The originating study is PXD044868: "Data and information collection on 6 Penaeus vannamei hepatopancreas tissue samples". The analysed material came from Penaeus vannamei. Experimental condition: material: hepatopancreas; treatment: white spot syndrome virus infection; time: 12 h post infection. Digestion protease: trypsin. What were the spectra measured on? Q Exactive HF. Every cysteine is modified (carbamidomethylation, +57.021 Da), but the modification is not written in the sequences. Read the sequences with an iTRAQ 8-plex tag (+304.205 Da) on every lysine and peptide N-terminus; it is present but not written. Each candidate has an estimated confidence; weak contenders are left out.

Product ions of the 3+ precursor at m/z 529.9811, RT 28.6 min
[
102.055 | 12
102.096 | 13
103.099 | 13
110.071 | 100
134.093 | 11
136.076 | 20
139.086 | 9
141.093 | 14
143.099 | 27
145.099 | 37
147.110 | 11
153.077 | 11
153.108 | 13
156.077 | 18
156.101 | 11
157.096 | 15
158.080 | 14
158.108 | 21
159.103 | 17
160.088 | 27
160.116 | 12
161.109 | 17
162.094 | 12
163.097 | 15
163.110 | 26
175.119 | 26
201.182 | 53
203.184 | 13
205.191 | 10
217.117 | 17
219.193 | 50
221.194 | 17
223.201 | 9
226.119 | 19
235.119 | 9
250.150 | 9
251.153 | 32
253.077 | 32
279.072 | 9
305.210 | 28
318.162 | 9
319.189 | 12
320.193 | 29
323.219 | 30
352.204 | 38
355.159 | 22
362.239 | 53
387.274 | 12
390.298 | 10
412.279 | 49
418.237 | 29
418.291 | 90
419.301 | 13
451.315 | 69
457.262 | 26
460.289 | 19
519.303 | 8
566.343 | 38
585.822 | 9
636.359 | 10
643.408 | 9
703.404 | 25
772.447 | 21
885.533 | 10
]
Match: LPQEIHDK, probability 99%
Monoisotopic mass: 1586.9242 Da
Error: -1.7 ppm
Explained intensity: 33%
Bond coverage: 6 of 7
From protein: Putative rab11 family-interacting protein 2 (C7M84_011289, A0A423UA54)
Taxon: Penaeus vannamei
Assigned peaks:
451.315	y1
566.343	y2
703.404	y3
352.204	y3²⁺
585.822	y7²⁺
418.291	b1
643.408	b3
772.447	b4
885.533	b5
390.298	a1
355.159	internal PQE
102.055	Imm-E
110.071	Imm-H
305.210	whole tag